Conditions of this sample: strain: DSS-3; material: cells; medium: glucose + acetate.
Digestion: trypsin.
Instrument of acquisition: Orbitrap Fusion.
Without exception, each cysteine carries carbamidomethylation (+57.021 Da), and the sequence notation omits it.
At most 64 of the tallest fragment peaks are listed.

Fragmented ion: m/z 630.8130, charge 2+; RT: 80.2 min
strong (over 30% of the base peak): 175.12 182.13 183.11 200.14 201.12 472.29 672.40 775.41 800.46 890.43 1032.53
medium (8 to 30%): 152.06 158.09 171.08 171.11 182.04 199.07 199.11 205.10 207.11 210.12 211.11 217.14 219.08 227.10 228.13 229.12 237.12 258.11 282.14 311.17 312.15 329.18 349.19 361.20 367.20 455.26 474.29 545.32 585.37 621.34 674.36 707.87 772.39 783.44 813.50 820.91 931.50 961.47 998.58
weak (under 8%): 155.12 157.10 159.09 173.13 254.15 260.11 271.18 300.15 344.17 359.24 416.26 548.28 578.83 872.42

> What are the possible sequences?
EVAADTEALWR (confidence 99%)

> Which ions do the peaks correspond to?
y(1)-NH3+ 158.09
imm. W 159.09
y(1)+ 175.12
a(2)+ 201.12
b(2)-H2O+ 211.11
b(2)+ 229.12
int AAD 258.11
b(3)-H2O+ 282.14
b(3)+ 300.15
y(2)-NH3+ 344.17
y(2)+ 361.20
y(3)+ 474.29
y(4)+ 545.32
y(5)+ 674.36
y(6)+ 775.41
y(7)-H2O+ 872.42
y(7)+ 890.43
y(8)+ 961.47
Probable co-eluting peptide: QVTMQSLPSIR, 2+, precursor 630.34. Ions: b(2)+ 228.13, b(3)+ 329.18, y(4)+ 472.29, y(5)+ 585.37, y(6)+ 672.40, y(7)+ 800.46, y(8)+ 931.50